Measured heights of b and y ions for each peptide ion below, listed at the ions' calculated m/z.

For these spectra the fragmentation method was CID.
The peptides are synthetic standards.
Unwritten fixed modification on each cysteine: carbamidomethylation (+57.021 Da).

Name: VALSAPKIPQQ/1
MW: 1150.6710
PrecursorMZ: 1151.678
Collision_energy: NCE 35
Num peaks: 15
371.229 1 b4
372.188 29 y3
442.266 18 b5
485.272 12 y4
539.319 3 b6
613.367 5 y5
667.414 71 b7
710.420 155 y6
780.498 999 b8
781.457 71 y7
868.489 17 y8
877.551 10 b9
981.573 16 y9
1005.609 69 b10
1052.610 1 y10

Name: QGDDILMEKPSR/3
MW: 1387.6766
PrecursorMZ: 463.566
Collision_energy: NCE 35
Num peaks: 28
175.119 13 y1
180.106 14 y3^2
186.087 11 b2
244.153 52 y4^2
262.151 9 y2
301.114 25 b3
308.674 60 y5^2
359.204 231 y3
374.195 451 y6^2
416.141 18 b4
430.737 999 y7^2
487.279 486 y8^2
487.299 486 y4
529.225 10 b5
544.792 154 y9^2
564.274 143 b10^2
602.306 151 y10^2
607.790 22 b11^2
616.341 50 y5
630.816 105 y11^2
642.309 31 b6
747.382 27 y6
773.350 4 b7
860.466 1 y7
902.392 1 b8
973.550 1 y8
1030.487 1 b9
1127.540 1 b10

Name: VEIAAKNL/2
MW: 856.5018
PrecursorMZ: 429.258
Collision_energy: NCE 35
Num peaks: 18
132.102 20 y1
229.118 720 b2
246.145 68 y2
258.661 2 y5^2
306.689 8 b6^2
315.203 94 y6^2
342.202 213 b3
363.711 54 b7^2
374.240 68 y3
379.724 10 y7^2
413.239 105 b4
445.277 184 y4
484.277 90 b5
516.314 481 y5
612.372 106 b6
629.398 999 y6
726.414 115 b7
758.441 32 y7

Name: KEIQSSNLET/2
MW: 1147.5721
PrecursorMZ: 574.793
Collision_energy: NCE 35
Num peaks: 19
249.108 11 y2
258.145 12 b2
362.192 13 y3
371.229 34 b3
394.201 2 b7^2
450.743 37 b8^2
476.235 5 y4
499.287 46 b4
515.264 999 b9^2
563.267 4 y5
586.320 8 b5
650.299 55 y6
673.352 7 b6
778.358 22 y7
787.394 33 b7
891.442 5 y8
900.479 81 b8
1020.484 1 y9
1029.521 511 b9

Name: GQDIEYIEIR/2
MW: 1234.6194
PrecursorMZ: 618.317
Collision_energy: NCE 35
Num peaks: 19
175.119 10 y1
186.087 52 b2
288.203 186 y2
301.114 264 b3
411.721 3 y6^2
414.198 225 b4
417.246 497 y3
468.263 6 y7^2
530.330 314 y4
543.241 216 b5
589.806 14 y9^2
693.393 587 y5
706.304 174 b6
819.388 287 b7
822.436 999 y6
935.520 257 y7
948.431 125 b8
1050.547 509 y8
1061.515 106 b9

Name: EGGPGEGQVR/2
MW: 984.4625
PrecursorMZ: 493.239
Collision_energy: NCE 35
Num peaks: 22
175.119 100 y1
187.071 7 b2
244.093 14 b3
274.187 193 y2
294.659 5 y5^2
323.169 36 y6^2
341.146 120 b4
371.696 434 y7^2
398.167 25 b5
400.206 329 y8^2
402.246 76 y3
428.717 43 y9^2
459.267 999 y4
527.210 61 b6
584.231 18 b7
588.310 125 y5
645.331 60 y6
712.290 15 b8
742.384 49 y7
799.406 14 y8
811.358 27 b9
856.427 4 y9